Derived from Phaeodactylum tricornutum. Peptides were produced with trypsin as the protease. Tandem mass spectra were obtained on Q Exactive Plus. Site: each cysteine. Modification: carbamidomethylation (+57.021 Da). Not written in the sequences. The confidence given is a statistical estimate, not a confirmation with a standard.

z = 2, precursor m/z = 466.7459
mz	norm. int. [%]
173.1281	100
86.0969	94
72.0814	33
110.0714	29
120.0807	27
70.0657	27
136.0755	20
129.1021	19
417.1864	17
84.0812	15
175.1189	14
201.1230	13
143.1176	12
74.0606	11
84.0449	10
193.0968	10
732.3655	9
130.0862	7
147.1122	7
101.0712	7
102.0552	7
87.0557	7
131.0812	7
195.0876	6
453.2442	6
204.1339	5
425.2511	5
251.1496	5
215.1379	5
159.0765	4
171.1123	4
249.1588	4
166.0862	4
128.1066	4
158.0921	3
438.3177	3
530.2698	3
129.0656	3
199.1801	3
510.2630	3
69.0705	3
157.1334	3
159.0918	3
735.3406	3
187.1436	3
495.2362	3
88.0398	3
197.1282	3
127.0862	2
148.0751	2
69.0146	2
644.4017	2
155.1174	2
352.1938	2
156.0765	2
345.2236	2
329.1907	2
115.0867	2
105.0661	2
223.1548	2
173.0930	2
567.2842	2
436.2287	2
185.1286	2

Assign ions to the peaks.
- y1, 166.0862
- y4, 417.1864
- y5, 530.2698
- y7, 732.3655
- b2, 201.1230
- y1-H2O, 148.0751
- a2, 173.1281
- internal-IT-CO, 187.1436
- internal-HG, 195.0876
- internal-IT-H2O, 197.1282
- internal-IT, 215.1379
- internal-LH-CO, 223.1548
- internal-LH, 251.1496
- internal-TTLH, 453.2442
- imm(T), 74.0606
- imm(L/I), 86.0969
- imm(H), 110.0714
- imm(F), 120.0807

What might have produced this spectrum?
* SITTLHGGF - probable

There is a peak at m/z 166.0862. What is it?
Peak at m/z 166.0862, assigned y1: the last residue (F), charge 1+.

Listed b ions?
b2.

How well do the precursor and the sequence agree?
We calculate m/z 466.7454, so the error is +1.0 ppm.

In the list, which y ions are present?
y1, y4, y5 and y7.